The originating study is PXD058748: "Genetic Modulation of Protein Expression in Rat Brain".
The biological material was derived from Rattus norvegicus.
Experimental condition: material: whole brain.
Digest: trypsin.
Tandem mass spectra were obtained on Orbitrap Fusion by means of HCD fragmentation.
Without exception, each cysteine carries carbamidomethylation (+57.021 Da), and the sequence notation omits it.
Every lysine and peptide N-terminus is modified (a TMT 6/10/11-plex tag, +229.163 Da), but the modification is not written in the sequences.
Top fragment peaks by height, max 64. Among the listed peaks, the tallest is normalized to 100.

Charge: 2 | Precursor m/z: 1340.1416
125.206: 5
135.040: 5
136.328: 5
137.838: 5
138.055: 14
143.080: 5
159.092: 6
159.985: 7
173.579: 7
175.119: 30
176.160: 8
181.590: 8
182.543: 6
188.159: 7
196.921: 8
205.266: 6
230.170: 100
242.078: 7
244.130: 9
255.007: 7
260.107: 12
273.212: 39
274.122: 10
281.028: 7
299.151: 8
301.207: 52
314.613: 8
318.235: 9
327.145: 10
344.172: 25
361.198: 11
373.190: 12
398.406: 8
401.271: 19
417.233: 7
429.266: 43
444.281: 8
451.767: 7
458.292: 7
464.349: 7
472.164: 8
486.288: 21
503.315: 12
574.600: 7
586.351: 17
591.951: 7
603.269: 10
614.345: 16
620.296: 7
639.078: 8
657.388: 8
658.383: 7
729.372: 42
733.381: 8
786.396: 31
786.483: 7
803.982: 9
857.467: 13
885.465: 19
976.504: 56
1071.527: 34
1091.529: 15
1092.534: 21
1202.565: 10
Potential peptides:
1) AQGQDGVADMVTADDSGVLCVWR (confidence 0.99)
Modifications: only the fixed ones | Molecular formula: C109[13C]4H180N31[15N]O39S2 | Theoretical neutral mass: 2678.2631 Da | Error: +2.1 ppm | Bonds covered: 15 of 22 | From protein: WD repeat domain 54 (Wdr54, D3ZX63) | Protein's organism: Rattus norvegicus | Residues the ladder does not order: A8-D9, V11-D14, S16-V18, C20-V21
Fragment matches: 175.119 -> y1, 361.198 -> y2, 620.296 -> y4, 733.381 -> y5, 976.504 -> y8, 1091.529 -> y9, 301.207 -> b1, 429.266 -> b2, 486.288 -> b3, 614.345 -> b4, 729.372 -> b5, 786.396 -> b6, 885.465 -> b7, 1071.527 -> b9, 1202.565 -> b10, 344.172 -> y2-NH3, 603.269 -> y4-NH3, 273.212 -> a1, 401.271 -> a2, 458.292 -> a3, 586.351 -> a4, 857.467 -> a7, 244.130 -> SGV internal, 260.107 -> CV internal, 274.122 -> LC internal, 373.190 -> VLC internal, 159.092 -> imm W, 230.170 -> tag ion